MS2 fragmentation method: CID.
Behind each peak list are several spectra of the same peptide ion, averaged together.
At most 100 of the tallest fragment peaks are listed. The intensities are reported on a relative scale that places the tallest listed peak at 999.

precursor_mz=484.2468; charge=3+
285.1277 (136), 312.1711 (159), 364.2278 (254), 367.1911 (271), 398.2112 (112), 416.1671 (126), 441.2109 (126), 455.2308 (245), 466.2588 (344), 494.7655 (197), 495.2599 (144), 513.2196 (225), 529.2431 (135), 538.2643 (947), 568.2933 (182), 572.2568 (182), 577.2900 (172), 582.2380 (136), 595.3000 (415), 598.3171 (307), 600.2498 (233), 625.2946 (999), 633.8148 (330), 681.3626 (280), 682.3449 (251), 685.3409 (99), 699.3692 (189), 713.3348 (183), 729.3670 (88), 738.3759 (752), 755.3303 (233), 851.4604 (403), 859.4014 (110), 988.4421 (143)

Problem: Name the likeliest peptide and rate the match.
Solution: SPMFHLLSPEHR - 0.99

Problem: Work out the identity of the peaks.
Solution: 312.1711 (y2), 441.2109 (y3), 538.2643 (y4), 625.2946 (y5), 738.3759 (y6), 851.4604 (y7), 494.7655 (y8^2), 568.2933 (y9^2), 633.8148 (y10^2), 682.3449 (y11^2), 455.2308 (y11^3), 600.2498 (b5), 713.3348 (b6), 582.2380 (b5-H2O), 572.2568 (a5), 685.3409 (a6), 285.1277 (internal-FH), 364.2278 (internal-HLL), 398.2112 (internal-FHL), 416.1671 (internal-MFH), 513.2196 (internal-PMFH), 529.2431 (internal-MFHL), 495.2599 (y8^2+i)